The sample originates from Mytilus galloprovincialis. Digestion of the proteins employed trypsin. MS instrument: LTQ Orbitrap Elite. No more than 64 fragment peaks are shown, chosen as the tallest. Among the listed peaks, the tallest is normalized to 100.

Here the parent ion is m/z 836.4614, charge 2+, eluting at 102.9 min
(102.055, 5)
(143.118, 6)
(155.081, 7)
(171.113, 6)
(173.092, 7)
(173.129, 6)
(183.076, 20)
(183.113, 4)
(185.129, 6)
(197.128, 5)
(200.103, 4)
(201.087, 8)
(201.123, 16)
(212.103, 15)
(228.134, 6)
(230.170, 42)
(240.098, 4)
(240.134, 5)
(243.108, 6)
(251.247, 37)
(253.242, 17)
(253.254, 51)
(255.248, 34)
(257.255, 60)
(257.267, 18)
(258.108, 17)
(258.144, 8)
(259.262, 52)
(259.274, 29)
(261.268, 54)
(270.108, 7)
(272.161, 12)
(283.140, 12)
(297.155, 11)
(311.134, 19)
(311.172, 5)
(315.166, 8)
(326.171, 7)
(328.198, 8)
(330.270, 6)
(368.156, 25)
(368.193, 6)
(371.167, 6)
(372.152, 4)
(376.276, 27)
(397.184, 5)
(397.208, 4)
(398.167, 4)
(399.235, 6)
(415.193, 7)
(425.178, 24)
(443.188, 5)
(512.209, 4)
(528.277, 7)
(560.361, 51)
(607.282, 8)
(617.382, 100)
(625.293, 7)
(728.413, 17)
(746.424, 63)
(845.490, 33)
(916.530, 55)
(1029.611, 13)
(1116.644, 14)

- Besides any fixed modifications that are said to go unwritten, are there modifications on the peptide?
  Affirmative: a TMT 6/10/11-plex tag on K16.

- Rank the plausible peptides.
    EAGAGGLSIAVEGPSK(tmt): 0.99

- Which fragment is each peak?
  102.055 = a1, 143.118 = internal GL-CO, 155.081 = internal GP, 171.113 = internal GL, 173.092 = a2, 173.129 = internal LS-CO, 183.076 = b2-H2O, 183.113 = internal LS-H2O, 185.129 = internal IA, 200.103 = internal AGA, 201.087 = b2, 201.123 = internal LS, 228.134 = internal GGL, 230.170 = intact tag, 240.098 = b3-H2O, 240.134 = internal GLS-H2O, 243.108 = internal GAGG, 258.108 = b3, 258.144 = internal GLS, 272.161 = internal SIA, 311.134 = b4-H2O, 315.166 = internal GGLS, 368.156 = b5-H2O, 376.276 = y1, 415.193 = a6, 425.178 = b6-H2O, 443.188 = b6, 560.361 = y3, 617.382 = y4, 625.293 = b8-H2O, 728.413 = y5-H2O, 746.424 = y5, 845.490 = y6, 916.530 = y7, 1029.611 = y8, 1116.644 = y9